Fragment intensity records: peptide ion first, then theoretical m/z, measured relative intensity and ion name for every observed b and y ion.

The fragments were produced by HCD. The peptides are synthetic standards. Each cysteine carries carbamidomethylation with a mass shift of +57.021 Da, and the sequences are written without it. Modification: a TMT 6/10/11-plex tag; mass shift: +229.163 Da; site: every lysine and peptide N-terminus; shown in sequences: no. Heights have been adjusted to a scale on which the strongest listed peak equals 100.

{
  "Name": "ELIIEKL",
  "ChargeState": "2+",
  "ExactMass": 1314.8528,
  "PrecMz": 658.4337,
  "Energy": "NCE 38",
  "peak_mz": [472.297, 489.360, 585.381, 592.886, 618.402, 698.465, 731.486, 827.508, 844.570],
  "rel_int": [83, 29, 39, 100, 34, 29, 26, 20, 31],
  "assignment": ["b2", "y2", "b3", "b6(2+)", "y3", "b4", "y4", "b5", "y5"]
}

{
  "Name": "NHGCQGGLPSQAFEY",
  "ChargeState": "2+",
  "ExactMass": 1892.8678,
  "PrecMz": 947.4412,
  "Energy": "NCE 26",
  "peak_mz": [182.081, 311.124, 344.213, 458.192, 470.716, 481.272, 527.258, 529.229, 538.294, 575.785, 619.301, 657.288, 683.330, 698.324, 718.849, 792.383, 826.383, 841.373, 856.904, 883.404, 940.426, 954.457, 1053.510, 1068.500, 1150.562, 1237.594, 1365.653, 1436.690],
  "rel_int": [1, 3, 4, 5, 12, 11, 34, 2, 4, 3, 10, 3, 40, 5, 96, 33, 10, 43, 49, 6, 16, 2, 100, 1, 1, 3, 3, 3],
  "assignment": ["y1", "y2", "b1", "y3", "b7(2+)", "b2", "b8(2+)", "y4", "b3", "b9(2+)", "b10(2+)", "y5", "b11(2+)", "b4", "b12(2+)", "b13(2+)", "b5", "y7", "b14(2+)", "b6", "b7", "y8", "b8", "y10", "b9", "b10", "b11", "b12"]
}

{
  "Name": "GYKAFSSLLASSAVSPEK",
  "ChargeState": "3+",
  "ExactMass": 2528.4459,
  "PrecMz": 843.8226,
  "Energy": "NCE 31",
  "peak_mz": [287.192, 301.689, 345.205, 376.276, 404.260, 439.779, 450.255, 505.318, 513.313, 556.829, 600.345, 602.371, 656.887, 689.403, 713.429, 748.948, 788.472, 792.464, 807.513, 835.980, 859.509, 871.498, 878.550, 921.032, 946.541, 964.548, 1025.618, 1033.573, 1104.610, 1112.651, 1199.682, 1217.694, 1312.767, 1425.851],
  "rel_int": [1, 13, 6, 25, 2, 3, 1, 7, 8, 11, 41, 93, 85, 92, 100, 87, 38, 44, 1, 26, 18, 29, 2, 24, 15, 18, 1, 17, 12, 1, 1, 5, 2, 1],
  "assignment": ["b1", "y3(2+)", "y4(2+)", "y1", "b3(2+)", "b4(2+)", "b2", "y2", "b5(2+)", "b6(2+)", "b7(2+)", "y3", "b8(2+)", "y4", "b9(2+)", "b10(2+)", "y5", "b11(2+)", "b3", "b12(2+)", "y6", "b13(2+)", "b4", "b14(2+)", "y7", "b15(2+)", "b5", "y8", "y9", "b6", "b7", "y10", "b8", "b9"]
}

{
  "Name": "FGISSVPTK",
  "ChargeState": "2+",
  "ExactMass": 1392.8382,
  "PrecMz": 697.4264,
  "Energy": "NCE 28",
  "peak_mz": [376.276, 377.239, 434.260, 477.323, 547.344, 574.376, 634.376, 673.445, 721.408, 760.477, 820.477, 847.509, 960.593, 1017.614, 1018.577],
  "rel_int": [15, 21, 10, 3, 35, 100, 14, 12, 22, 16, 64, 38, 7, 22, 6],
  "assignment": ["y1", "b1", "b2", "y2", "b3", "y3", "b4", "y4", "b5", "y5", "b6", "y6", "y7", "y8", "b8"]
}

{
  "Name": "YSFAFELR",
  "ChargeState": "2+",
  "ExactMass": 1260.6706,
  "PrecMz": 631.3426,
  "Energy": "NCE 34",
  "peak_mz": [175.119, 288.203, 393.234, 417.246, 480.266, 564.314, 627.334, 635.351, 698.371, 782.420, 845.440, 869.452, 974.482, 1087.566],
  "rel_int": [45, 100, 17, 2, 10, 1, 15, 5, 36, 4, 25, 15, 49, 9],
  "assignment": ["y1", "y2", "b1", "y3", "b2", "y4", "b3", "y5", "b4", "y6", "b5", "y7", "b6", "b7"]
}

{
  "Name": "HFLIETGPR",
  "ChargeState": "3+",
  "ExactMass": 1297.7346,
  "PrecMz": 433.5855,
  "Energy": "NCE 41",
  "peak_mz": [175.119, 184.118, 257.652, 272.172, 329.193, 367.229, 430.241, 514.298, 559.283, 627.382, 672.367, 785.452],
  "rel_int": [9, 6, 4, 4, 10, 100, 27, 52, 23, 13, 13, 2],
  "assignment": ["y1", "b1(2+)", "b2(2+)", "y2", "y3", "b1", "y4", "b2", "y5", "b3", "y6", "y7"]
}

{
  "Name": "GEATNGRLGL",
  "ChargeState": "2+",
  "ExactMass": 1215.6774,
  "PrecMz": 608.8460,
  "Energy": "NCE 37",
  "peak_mz": [132.102, 189.123, 287.192, 302.207, 416.234, 458.246, 458.309, 487.271, 515.330, 543.299, 588.319, 702.362, 730.421, 759.383, 801.458, 930.500],
  "rel_int": [20, 36, 16, 12, 52, 100, 8, 40, 12, 36, 48, 32, 16, 28, 48, 12],
  "assignment": ["y1", "y2", "b1", "y3", "b2", "b7(2+)", "y4", "b3", "y5", "b9(2+)", "b4", "b5", "y7", "b6", "y8", "y9"]
}

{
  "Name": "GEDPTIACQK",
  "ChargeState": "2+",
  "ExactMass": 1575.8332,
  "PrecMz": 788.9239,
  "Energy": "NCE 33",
  "peak_mz": [376.276, 416.234, 504.334, 531.261, 664.365, 729.362, 735.402, 842.446, 848.486, 913.483, 949.534, 1046.587, 1161.614, 1201.572],
  "rel_int": [11, 7, 7, 100, 11, 3, 18, 8, 3, 6, 2, 72, 2, 3],
  "assignment": ["y1", "b2", "y2", "b3", "y3", "b5", "y4", "b6", "y5", "b7", "y6", "y7", "y8", "b9"]
}

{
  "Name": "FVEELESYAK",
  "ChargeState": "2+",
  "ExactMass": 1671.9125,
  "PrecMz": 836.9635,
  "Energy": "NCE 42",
  "peak_mz": [376.276, 377.239, 447.313, 476.307, 605.350, 610.376, 697.408, 734.392, 826.451, 847.476, 939.535, 976.519, 1063.551, 1068.578, 1197.620, 1226.614, 1296.688, 1297.651],
  "rel_int": [49, 100, 38, 41, 53, 21, 36, 73, 17, 31, 10, 29, 16, 6, 9, 2, 6, 3],
  "assignment": ["y1", "b1", "y2", "b2", "b3", "y3", "y4", "b4", "y5", "b5", "y6", "b6", "b7", "y7", "y8", "b8", "y9", "b9"]
}

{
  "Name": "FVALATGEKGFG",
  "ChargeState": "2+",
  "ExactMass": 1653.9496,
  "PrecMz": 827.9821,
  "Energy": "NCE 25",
  "peak_mz": [377.239, 476.307, 547.344, 637.387, 660.428, 688.421, 716.932, 731.465, 766.430, 790.466, 823.451, 832.513, 889.534, 924.499, 995.536, 1018.577, 1108.620, 1179.657],
  "rel_int": [58, 69, 59, 39, 66, 72, 31, 54, 9, 100, 43, 32, 9, 57, 55, 26, 37, 43],
  "assignment": ["b1", "b2", "b3", "y4", "b4", "b9(2+)", "b10(2+)", "b5", "y5", "b11(2+)", "y6", "b6", "b7", "y7", "y8", "b8", "y9", "y10"]
}

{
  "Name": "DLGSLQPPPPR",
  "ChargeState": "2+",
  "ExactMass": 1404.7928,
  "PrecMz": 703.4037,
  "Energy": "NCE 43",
  "peak_mz": [175.119, 272.172, 345.197, 346.198, 369.224, 458.281, 466.277, 515.303, 563.330, 602.335, 691.389, 715.419, 804.473, 843.477, 891.505, 940.530, 948.526, 1061.610],
  "rel_int": [22, 15, 99, 7, 24, 20, 33, 28, 71, 100, 5, 46, 5, 60, 4, 1, 12, 29],
  "assignment": ["y1", "y2", "b1", "y6(2+)", "y3", "b2", "y4", "b3", "y5", "b4", "y6", "b5", "y7", "b6", "y8", "b7", "y9", "y10"]
}